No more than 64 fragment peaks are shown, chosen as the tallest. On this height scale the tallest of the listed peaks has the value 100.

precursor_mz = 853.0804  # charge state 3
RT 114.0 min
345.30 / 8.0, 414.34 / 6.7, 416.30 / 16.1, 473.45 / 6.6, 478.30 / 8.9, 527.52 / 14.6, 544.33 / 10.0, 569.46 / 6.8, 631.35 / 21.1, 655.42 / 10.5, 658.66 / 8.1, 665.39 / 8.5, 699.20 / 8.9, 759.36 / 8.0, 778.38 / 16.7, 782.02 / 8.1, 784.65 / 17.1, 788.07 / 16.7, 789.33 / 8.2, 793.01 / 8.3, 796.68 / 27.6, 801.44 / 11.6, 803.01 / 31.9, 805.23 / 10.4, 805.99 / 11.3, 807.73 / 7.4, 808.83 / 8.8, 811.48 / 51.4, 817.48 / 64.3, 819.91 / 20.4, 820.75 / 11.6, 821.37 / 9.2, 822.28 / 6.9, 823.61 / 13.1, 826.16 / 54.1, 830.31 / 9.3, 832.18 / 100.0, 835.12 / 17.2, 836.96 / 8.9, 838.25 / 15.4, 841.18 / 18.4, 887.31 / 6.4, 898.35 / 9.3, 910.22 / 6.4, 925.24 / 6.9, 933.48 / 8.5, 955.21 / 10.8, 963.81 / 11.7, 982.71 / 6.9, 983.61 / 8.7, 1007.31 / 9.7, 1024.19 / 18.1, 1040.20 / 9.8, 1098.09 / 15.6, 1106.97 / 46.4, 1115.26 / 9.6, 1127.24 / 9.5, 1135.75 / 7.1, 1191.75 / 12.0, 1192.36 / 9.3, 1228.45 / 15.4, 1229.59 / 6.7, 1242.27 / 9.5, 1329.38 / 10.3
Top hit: [TMT6plex]-AILQENGC[Carbamidomethyl]LSDSDM[Oxidation]FSQAGLR
Estimated probability: 0.99
Other candidates: none
Formula: C103[13C]4H174N29[15N]O38S2 | Error: +1.7 ppm | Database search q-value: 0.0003 | Protein match: Leucine-rich PPR motif-containing protein, mitochondrial (LRPPRC, P42704) | Species: Homo sapiens | Observed mass: 2556.219 Da | Order taken from the database: A1-I2, G7-L9, D11-S12
Assignments: 1106.97 b(18)++ | 631.35 y(6) | 784.65 b(5) | 778.38 y(7) | 416.30 y(4) | 1098.09 b(18)-H2O++ | 527.52 b(3) | 655.42 b(4) | 544.33 y(5) | 1192.36 b(20)++ | 898.35 b(6) | 830.31 y(15)++ | 665.39 y(12)++ | 658.66 b(10)++ | 759.36 b(12)++ | 345.30 y(3) | 1135.75 b(19)++ | 925.24 y(8) | 414.34 b(2) | 887.31 y(16)++

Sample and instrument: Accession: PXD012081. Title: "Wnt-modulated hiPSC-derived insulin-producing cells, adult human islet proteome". The sample derives from Homo sapiens. Conditions of this sample: run type: fraction series; material: hiPSC-derived pancreatic endocrine cells and adult pancreatic islets (mixed in TMT pool); extract: basic pH reversed-phase peptide fraction. The proteins underwent trypsin digestion. The fragmentation method was CID, and the measurements were made on Orbitrap Fusion. Fragments were measured at unit resolution, so match them within 0.5 m/z.